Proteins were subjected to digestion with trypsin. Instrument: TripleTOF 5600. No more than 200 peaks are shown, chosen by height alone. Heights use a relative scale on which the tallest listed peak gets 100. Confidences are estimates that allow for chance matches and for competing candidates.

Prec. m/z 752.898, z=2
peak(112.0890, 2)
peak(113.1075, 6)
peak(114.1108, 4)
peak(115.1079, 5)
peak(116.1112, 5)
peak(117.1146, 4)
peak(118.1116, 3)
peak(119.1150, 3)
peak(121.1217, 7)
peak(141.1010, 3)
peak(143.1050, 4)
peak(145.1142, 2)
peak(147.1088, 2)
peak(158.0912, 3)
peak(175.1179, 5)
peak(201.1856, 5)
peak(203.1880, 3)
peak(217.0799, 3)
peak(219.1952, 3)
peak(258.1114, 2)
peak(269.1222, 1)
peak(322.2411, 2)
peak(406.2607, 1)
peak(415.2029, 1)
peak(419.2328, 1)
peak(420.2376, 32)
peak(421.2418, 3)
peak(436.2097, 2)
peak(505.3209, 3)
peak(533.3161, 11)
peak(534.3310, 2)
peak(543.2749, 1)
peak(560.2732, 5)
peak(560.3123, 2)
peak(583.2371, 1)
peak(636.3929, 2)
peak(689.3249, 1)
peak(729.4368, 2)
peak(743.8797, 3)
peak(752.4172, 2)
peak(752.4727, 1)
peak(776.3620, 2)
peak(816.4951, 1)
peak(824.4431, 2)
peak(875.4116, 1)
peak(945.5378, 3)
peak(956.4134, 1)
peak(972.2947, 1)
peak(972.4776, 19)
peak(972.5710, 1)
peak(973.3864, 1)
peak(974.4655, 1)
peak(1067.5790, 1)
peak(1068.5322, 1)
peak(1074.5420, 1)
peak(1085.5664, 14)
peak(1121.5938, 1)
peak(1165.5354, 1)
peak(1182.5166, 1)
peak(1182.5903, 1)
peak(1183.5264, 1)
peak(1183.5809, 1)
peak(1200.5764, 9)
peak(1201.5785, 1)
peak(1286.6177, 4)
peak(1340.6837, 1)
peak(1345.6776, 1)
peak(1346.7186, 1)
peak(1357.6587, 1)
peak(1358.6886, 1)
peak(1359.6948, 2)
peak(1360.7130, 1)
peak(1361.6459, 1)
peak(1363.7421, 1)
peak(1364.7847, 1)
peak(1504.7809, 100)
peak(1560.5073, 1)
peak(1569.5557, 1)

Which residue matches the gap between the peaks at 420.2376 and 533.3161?
Measured gap 113.0785 versus residue mass 113.0841: a match to leucine or isoleucine (L/I).

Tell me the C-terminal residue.
That is arginine (R).

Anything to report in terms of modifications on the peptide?
Yep: an iTRAQ 8-plex tag on the N-terminus.

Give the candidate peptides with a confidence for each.
[iTRAQ8plex]-DLPVSEQQER [99%]

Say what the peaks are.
[(175.1179, "y1"), (560.2732, "y4"), (689.3249, "y5"), (776.3620, "y6"), (875.4116, "y7"), (972.4776, "y8"), (1085.5664, "y9"), (543.2749, "y9^2"), (420.2376, "b1"), (533.3161, "b2"), (729.4368, "b4"), (945.5378, "b6"), (158.0912, "y1-NH3"), (1068.5322, "y9-NH3"), (505.3209, "a2"), (743.8797, "precursor-H2O^2"), (1504.7809, "precursor"), (113.1075, "tag reporter"), (114.1108, "tag reporter"), (115.1079, "tag reporter"), (116.1112, "tag reporter"), (117.1146, "tag reporter"), (118.1116, "tag reporter"), (119.1150, "tag reporter"), (121.1217, "tag reporter"), (421.2418, "b1 isotope")]

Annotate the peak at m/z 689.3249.
m/z 689.3249 is labelled y5, which refers to the last 5 residues (EQQER), charge 1+.

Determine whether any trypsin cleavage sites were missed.
There are none.